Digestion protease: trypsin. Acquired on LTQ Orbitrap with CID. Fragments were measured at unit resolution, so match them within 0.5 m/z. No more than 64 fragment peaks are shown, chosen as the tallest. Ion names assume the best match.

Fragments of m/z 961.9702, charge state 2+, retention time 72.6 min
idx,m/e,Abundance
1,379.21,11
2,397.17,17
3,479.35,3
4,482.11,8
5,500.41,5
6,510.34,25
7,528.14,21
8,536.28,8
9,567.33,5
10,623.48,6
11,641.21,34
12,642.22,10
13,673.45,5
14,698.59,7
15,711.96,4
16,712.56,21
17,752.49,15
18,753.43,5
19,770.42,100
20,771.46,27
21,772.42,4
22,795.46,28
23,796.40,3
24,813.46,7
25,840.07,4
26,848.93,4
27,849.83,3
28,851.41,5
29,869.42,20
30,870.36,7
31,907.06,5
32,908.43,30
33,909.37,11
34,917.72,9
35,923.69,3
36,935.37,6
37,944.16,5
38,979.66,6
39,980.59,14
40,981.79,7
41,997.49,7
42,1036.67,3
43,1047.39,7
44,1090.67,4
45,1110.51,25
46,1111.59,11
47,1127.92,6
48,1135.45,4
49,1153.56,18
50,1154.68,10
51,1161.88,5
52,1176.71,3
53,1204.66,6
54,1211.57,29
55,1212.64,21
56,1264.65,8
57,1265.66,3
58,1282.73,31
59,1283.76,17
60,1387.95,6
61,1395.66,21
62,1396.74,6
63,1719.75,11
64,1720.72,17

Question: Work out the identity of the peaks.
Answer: b4-H2O (397.17) | y4 (479.35) | b5-H2O (510.34) | b5 (528.14) | y5 (536.28) | b6 (641.21) | b6 iso1 (642.22) | y7 (770.42) | y7 iso1 (771.46) | b8-H2O (795.46) | b8 (813.46) | y16++ (848.93) | y8-H2O (851.41) | y8 (869.42) | y8 iso1 (870.36) | b9-H2O (908.43) | b9-H2O iso1 (909.37) | y9 (997.49) | y10 (1110.51) | y10 iso1 (1111.59) | b11-H2O (1135.45) | b11 (1153.56) | b11 iso1 (1154.68) | y11 (1211.57) | y11 iso1 (1212.64) | y12-H2O (1264.65) | y12 (1282.73) | y12 iso1 (1283.76) | y13 (1395.66) | y13 iso1 (1396.74) | b16 (1719.75)

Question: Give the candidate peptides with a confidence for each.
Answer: (pyro)-QDSTILATLQVPHGC(cam)DGK, probability 0.99

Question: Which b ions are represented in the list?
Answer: b5, b6, b8, b11 and b16.